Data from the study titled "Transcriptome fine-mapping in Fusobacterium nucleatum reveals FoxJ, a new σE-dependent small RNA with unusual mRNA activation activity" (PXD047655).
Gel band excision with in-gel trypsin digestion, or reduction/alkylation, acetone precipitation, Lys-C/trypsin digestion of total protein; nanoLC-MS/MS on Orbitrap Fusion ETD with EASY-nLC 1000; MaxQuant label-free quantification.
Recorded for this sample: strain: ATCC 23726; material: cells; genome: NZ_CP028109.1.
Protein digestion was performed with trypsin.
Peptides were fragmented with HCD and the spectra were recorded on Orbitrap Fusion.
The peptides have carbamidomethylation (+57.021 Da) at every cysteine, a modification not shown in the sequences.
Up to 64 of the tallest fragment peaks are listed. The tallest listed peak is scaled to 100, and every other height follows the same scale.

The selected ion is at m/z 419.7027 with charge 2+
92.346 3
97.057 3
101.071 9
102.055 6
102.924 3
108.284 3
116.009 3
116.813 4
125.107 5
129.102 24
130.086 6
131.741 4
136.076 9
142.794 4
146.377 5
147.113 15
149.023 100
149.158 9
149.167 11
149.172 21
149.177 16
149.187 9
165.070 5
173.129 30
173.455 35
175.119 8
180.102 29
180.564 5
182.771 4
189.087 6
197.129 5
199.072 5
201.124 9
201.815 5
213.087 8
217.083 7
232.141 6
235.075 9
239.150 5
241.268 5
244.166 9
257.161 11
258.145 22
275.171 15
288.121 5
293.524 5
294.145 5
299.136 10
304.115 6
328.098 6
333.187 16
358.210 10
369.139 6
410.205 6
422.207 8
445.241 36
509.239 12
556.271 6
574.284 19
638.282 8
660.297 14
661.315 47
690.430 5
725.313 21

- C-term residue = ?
  K, that is, lysine.

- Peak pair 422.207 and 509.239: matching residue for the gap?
  Observed 87.032, residue mass 87.032, matched to serine (S).

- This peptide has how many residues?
  It has 7 residues.

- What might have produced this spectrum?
  LSESM(ox)QK (0.99)

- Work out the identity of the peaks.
  y1 at 147.113 | y2 at 275.171 | y3 at 422.207 | y4 at 509.239 | y5 at 638.282 | y6 at 725.313 | b2 at 201.124 | y1-18 at 129.102 | y1-17 at 130.086 | y2-18 at 257.161 | y2-17 at 258.145 | y3-64 at 358.210 | y4-64 at 445.241 | y5-64 at 574.284 | y6-64 at 661.315 | a2 at 173.129 | immonium Q at 101.071 | immonium E at 102.055

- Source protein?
  UPF0735 ACT domain-containing protein FN1487 (FN1487, Q8RDM5), residues 123 to 129.

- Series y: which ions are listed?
  y1, y2, y3, y4, y5 and y6.